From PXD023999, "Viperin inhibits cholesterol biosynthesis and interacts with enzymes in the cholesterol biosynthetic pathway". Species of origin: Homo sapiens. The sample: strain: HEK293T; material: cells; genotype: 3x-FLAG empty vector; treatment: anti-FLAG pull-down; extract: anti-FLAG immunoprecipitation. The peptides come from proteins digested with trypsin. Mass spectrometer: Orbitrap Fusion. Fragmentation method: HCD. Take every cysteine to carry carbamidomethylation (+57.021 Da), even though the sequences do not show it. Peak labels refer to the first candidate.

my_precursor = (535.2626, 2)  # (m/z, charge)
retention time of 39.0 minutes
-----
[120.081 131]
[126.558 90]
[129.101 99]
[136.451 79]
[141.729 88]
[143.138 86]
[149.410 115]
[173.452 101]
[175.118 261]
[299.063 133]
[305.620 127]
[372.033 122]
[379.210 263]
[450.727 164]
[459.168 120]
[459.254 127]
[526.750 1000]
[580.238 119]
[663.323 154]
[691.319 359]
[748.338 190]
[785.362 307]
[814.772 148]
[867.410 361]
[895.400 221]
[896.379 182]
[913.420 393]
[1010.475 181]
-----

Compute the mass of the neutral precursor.
1068.511 Da, which is the difference m/z − 1.00728 multiplied by 2.

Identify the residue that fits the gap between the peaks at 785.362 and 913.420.
Gap 128.058: glutamine (Q), residue mass 128.059.

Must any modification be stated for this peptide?
No.

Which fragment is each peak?
526.750: precursor-NH3^2 | 913.420: y8 | 867.410: a8 | 691.319: b6 | 785.362: y7 | 379.210: y3 | 175.118: y1 | 895.400: b8 | 748.338: b7 | 663.323: a6 | 120.081: F immonium

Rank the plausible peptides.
{"RQGYGEGFR": 0.99}

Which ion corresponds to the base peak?
m/z 526.750 represents precursor-NH3^2, namely the whole peptide after loss of ammonia.

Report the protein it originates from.
Small COPII coat GTPase SAR1A (SAR1A, Q9NR31), residues 183 to 191 (shared; other genes: 1).